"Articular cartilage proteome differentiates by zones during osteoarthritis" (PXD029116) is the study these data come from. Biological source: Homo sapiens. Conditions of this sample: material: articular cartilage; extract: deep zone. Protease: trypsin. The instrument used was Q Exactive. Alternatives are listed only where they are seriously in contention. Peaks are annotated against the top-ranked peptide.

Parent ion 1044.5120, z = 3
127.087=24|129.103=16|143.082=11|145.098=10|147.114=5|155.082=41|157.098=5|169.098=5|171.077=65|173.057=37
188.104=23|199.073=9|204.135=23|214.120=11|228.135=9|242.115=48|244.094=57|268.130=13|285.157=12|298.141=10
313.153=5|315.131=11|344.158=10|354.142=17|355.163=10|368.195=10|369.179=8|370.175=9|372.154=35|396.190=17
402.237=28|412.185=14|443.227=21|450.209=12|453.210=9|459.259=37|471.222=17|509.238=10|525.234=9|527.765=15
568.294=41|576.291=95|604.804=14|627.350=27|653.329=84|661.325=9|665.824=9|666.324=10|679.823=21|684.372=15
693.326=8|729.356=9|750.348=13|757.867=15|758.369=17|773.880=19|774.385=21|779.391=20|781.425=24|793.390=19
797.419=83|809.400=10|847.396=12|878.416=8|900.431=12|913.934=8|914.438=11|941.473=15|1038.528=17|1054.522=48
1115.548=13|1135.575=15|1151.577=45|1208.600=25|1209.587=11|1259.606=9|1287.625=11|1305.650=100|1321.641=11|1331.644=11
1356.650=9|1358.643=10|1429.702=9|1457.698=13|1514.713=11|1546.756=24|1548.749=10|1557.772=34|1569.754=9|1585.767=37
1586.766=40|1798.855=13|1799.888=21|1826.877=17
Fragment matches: none
Match: none found